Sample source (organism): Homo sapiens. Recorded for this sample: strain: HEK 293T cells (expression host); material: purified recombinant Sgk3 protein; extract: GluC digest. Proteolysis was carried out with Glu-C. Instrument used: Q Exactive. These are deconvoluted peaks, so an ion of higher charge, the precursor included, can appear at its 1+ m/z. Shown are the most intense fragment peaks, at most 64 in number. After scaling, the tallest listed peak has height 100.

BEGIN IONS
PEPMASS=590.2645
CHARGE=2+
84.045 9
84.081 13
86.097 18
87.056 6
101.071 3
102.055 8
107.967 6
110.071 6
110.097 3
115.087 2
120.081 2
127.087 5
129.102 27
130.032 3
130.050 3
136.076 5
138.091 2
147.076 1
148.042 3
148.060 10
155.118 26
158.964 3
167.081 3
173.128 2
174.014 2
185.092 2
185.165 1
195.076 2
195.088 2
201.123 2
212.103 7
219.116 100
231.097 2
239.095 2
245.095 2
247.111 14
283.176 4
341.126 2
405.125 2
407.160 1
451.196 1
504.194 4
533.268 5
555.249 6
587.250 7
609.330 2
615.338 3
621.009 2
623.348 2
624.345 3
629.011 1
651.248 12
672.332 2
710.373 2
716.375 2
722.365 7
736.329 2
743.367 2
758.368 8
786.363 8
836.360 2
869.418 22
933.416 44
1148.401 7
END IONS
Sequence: M[+15.9949]VPGKPM[+15.9949]C[+57.0215]VE
Estimated confidence: 0.99
Modifications: oxidation on M1, oxidation on M7 and carbamidomethylation on C8
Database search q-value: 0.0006
Order not shown by the fragments: M1-V2, G4-K5, P6-M7, C8-V9
Labelled peaks: 219.12 = a2; 869.42 = y8-64; 247.11 = b2; 84.08 = imm(K-17); 651.25 = y5; 148.06 = y1; 84.05 = imm(E-18); 102.06 = imm(E); 587.25 = y5-64; 504.19 = int. PM[+15.9949]C[+57.0215]V; 283.18 = int. PGK; 130.05 = y1-18; 405.13 = int. PM[+15.9949]C[+57.0215]; 836.36 = y7; 407.16 = y3